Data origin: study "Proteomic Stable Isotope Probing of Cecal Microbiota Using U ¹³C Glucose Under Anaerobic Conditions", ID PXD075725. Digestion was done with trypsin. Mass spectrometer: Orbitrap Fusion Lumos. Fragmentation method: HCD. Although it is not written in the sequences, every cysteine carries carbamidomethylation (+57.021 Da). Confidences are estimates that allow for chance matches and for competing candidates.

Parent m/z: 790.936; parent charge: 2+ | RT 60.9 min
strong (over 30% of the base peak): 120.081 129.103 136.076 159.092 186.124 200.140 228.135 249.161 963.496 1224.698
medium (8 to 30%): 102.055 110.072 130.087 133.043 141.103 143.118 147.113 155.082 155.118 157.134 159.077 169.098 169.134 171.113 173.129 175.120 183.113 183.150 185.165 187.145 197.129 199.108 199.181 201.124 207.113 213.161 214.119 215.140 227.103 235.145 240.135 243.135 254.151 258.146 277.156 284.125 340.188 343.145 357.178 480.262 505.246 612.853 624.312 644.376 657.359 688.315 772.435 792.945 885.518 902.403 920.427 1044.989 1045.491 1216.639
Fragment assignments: 175.120 (y1), 644.376 (y6), 772.435 (y7), 885.518 (y8), 1224.698 (y11), 612.853 (y11++), 228.135 (b2), 357.178 (b3), 200.140 (a2), 102.055 (immonium E)
Top candidate: NIEPELLQADIAVR
Confidence in the match: fairly confident, 90%
Chemical formula: C69H117N19O23
Matched intensity: 21%
Bond coverage: 6 of 13
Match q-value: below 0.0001
Residues the ladder does not order: N1-I2, P4-L6, A9-V13